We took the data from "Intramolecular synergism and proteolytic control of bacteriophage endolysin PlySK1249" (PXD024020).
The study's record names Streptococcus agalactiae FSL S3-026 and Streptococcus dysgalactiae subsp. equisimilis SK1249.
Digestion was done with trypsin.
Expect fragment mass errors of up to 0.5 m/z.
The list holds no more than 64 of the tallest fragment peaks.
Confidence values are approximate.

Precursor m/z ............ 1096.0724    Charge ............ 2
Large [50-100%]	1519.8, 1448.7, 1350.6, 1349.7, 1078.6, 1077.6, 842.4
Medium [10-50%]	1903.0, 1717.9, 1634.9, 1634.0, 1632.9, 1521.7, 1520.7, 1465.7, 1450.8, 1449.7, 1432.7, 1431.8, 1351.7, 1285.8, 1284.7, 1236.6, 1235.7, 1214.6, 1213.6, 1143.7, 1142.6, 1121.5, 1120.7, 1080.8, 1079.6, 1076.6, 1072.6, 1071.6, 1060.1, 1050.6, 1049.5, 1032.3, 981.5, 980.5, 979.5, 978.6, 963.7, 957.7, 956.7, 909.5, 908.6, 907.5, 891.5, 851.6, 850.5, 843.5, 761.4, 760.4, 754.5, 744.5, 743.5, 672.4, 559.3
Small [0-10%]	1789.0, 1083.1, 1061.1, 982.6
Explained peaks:
760.4	y8
907.5	y9 +F
978.6	y10 +A
1049.5	y11 +A
1120.7	y12 +A
1235.7	y13 +D
1349.7	y14 +N
1448.7	y15 +V
1519.8	y16 +A
1632.9	y17 +L
1032.3	y21²⁺
559.3	b5
672.4	b6 +L
743.5	b7 +A
842.4	b8 +V
956.7	b9 +N
1071.6	b10 +D
1142.6	b11 +A
1213.6	b12 +A
1284.7	b13 +A
1431.8	b14 +F
1903.0	b19
744.5	b7 M+1
761.4	y8 M+1
843.5	b8 M+1
1050.6	y11 M+1
1072.6	b10 M+1
1121.5	y12 M+1
1143.7	b11 M+1
1214.6	b12 M+1
1236.6	y13 M+1
1285.8	b13 M+1
1350.6	y14 M+1
1432.7	b14 M+1
1449.7	y15 M+1
1520.7	y16 M+1
1634.0	y17 M+1
Top candidate: KMLADLAVNDAAAFTALADAAK
Est. probability: 99%
Modifications: none
Calculated monoisotopic mass: 2190.1355 Da
Intensity explained: 65%
Bond coverage: 12 of 21
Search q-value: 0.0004
Organism: Streptococcus agalactiae
Measured neutral mass: 2190.130 Da